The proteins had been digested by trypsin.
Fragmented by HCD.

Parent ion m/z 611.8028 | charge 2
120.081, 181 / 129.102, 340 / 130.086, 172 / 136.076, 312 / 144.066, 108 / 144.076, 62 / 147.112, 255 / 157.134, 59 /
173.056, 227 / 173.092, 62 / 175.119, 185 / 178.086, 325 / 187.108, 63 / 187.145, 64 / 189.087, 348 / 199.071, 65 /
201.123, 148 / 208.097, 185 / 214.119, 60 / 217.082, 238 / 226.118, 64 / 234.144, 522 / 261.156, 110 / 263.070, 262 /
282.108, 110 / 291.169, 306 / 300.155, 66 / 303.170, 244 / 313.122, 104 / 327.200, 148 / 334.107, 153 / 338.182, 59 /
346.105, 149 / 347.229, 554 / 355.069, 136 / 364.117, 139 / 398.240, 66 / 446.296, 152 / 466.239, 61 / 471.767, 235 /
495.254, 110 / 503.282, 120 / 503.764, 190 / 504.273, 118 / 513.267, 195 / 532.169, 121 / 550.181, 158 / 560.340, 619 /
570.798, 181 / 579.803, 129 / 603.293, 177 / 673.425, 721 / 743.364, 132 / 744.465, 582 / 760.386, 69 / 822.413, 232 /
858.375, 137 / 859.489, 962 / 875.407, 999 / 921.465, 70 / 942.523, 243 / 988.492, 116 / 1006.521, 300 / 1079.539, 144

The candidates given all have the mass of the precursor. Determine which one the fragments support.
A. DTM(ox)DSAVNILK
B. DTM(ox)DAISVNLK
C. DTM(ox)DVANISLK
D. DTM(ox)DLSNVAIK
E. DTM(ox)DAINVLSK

Answer: E

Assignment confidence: very strong
Fragment annotation: y1 at 147.112 | y2 at 234.144 | y3 at 347.229 | y4 at 446.296 | y5 at 560.340 | y6 at 673.425 | y7 at 744.465 | y8 at 859.489 | y9 at 1006.521 | y9 2+ at 503.764 | b2 at 217.082 | b3 at 364.117 | b5 at 550.181 | y1-H2O at 129.102 | y1-NH3 at 130.086 | y9-CH4SO at 942.523 | y9-CH4SO 2+ at 471.767 | y9-NH3 2+ at 495.254 | b2-H2O at 199.071 | b3-H2O at 346.105 | b5-H2O at 532.169 | a2 at 189.087 | p-CH4SO 2+ at 579.803 | p-NH3 2+ at 603.293 | int LS at 201.123 | int NV at 214.119 | int M(ox)D at 263.070 | int DAI at 300.155 | int INV at 327.200 | int M(ox)DA at 334.107 | int AINV at 398.240